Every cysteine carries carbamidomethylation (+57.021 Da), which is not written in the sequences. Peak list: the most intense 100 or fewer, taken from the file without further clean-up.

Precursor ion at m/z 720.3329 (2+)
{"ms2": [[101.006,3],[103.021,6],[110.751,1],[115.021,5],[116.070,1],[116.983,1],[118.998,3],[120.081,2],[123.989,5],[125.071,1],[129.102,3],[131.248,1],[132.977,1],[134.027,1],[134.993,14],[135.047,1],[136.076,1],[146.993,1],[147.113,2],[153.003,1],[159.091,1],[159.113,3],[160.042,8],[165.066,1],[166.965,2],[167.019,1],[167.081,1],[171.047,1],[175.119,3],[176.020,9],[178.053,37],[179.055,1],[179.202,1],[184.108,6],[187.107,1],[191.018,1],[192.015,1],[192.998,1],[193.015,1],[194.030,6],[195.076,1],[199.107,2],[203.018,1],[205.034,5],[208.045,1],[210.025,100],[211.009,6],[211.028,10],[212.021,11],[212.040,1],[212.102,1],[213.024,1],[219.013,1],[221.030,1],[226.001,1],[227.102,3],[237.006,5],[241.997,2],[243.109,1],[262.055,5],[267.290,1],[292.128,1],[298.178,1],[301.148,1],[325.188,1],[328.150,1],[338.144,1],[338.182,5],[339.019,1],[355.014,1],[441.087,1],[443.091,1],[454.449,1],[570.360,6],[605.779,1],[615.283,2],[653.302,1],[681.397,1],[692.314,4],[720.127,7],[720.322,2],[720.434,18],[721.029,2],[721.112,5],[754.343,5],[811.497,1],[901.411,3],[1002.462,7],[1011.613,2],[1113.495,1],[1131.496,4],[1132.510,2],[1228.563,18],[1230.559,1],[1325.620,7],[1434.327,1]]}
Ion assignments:
- y_1, 175.119
- y_2, 338.182
- y_4, 653.302
- y_5, 754.343
- y_6, 901.411
- y_7, 1002.462
- y_8, 1131.496
- y_9, 1228.563
- y_10, 1325.620
- b_2, 212.102
- y_8-H2O, 1113.495
- y_9-H2O++, 605.779
- b_2-NH3, 195.076
- b_3-NH3, 292.128
- a_2, 184.108
- immonium F, 120.081
- immonium Y, 136.076
- immonium W, 159.091
Plausible peptides:
1. NPPETFTWEYR (confidence 99%)
Theoretical neutral mass: 1438.6517 Da | Precursor error: -0.3 ppm | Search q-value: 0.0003 | Source protein: Bleomycin hydrolase (BLMH, Q13867) | Protein positions: 226-236 | Organism: Homo sapiens | Peptide ends: one end was not made by the enzyme | Residues whose order the peaks leave open: W8-E9

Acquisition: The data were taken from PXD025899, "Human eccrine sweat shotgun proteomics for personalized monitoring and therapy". The sample is from Homo sapiens. Recorded for this sample: material: eccrine sweat; clinical group: healthy. The sample was digested using trypsin. Data were collected on Q Exactive Plus. The peak lists were processed by MaxQuant, which moves fragments of known charge to their 1+ m/z.